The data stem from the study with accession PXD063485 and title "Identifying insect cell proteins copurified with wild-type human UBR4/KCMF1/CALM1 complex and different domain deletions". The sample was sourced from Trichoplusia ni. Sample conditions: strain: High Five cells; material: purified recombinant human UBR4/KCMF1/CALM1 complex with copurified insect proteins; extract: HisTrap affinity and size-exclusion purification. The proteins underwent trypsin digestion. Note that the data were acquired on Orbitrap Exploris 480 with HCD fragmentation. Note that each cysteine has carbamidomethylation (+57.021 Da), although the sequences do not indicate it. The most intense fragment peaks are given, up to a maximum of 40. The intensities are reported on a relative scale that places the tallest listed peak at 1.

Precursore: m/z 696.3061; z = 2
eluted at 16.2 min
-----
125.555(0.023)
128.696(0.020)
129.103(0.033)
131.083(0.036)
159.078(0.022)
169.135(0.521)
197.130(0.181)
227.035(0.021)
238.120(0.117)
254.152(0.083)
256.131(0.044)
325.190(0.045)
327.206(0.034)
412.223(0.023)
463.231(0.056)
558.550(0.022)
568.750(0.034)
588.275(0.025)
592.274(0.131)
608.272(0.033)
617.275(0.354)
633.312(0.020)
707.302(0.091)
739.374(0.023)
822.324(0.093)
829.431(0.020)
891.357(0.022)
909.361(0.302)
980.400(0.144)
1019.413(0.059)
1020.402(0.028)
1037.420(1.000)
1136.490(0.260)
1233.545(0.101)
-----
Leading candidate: GTPVGASDDESNSR
Probability correct: 99%
Modifications: none
Elemental formula: C53H86N18O26
Share of listed intensity explained: 94%
Precursor neutral mass: 1390.598 Da
Stretches of unproven order: G1-T2, S11-R14
Peak identities: 463.23 (y4), 592.27 (y5), 707.30 (y6), 822.32 (y7), 909.36 (y8), 980.40 (y9), 1037.42 (y10), 1136.49 (y11), 568.75 (y11²⁺), 1233.55 (y12), 617.28 (y12²⁺), 159.08 (b2), 256.13 (b3), 412.22 (b5), 891.36 (y8-H2O), 1019.41 (y10-H2O), 1020.40 (y10-NH3), 608.27 (y12-H2O²⁺), 238.12 (b3-H2O), 131.08 (a2), 169.14 (int. PV-CO), 197.13 (int. PV), 254.15 (int. PVG), 325.19 (int. PVGA)